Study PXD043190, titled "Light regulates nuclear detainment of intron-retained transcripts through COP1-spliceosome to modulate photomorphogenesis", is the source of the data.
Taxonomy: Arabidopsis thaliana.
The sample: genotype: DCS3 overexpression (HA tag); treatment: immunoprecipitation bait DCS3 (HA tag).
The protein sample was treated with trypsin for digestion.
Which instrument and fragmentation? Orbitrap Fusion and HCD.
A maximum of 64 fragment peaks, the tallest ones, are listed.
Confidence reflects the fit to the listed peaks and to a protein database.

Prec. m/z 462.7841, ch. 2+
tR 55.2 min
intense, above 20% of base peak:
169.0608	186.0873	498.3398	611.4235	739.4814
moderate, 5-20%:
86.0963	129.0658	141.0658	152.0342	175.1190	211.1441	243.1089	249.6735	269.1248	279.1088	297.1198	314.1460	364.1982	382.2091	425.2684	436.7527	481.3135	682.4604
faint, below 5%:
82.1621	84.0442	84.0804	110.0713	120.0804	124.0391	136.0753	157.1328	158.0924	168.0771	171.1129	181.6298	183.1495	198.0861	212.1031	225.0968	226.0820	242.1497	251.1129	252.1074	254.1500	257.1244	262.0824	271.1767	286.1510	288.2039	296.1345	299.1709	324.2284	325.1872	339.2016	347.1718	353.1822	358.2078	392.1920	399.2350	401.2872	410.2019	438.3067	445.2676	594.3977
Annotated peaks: [(175.1190, "y1"), (288.2039, "y2"), (401.2872, "y3"), (498.3398, "y4"), (249.6735, "y4++"), (611.4235, "y5"), (682.4604, "y6"), (739.4814, "y7"), (186.0873, "b2"), (243.1089, "b3"), (314.1460, "b4"), (271.1767, "y2-NH3"), (481.3135, "y4-NH3"), (594.3977, "y5-NH3"), (168.0771, "b2-H2O"), (169.0608, "b2-NH3"), (225.0968, "b3-H2O"), (226.0820, "b3-NH3"), (296.1345, "b4-H2O"), (297.1198, "b4-NH3"), (410.2019, "b5-NH3"), (158.0924, "a2"), (286.1510, "a4"), (129.0658, "internal-GA"), (183.1495, "internal-IP-CO"), (211.1441, "internal-IP"), (242.1497, "internal-GAI"), (257.1244, "internal-QGA"), (324.2284, "internal-IPL"), (339.2016, "internal-GAIP"), (84.0442, "imm(Q-NH3)"), (86.0963, "imm(L/I)")]
Proposed peptides:
- GQGAIPLIR	99%
PTMs: none
Chemical formula: C41H73N13O11
Bonds covered: 7 of 8
Protein match: Photosystem I assembly protein Ycf4 (ycf4, P56788)
Position in protein: 148-156
Taxon: Arabidopsis thaliana
Neutral mass: 923.554 Da
Order not fixed by the main ion series: G1-Q2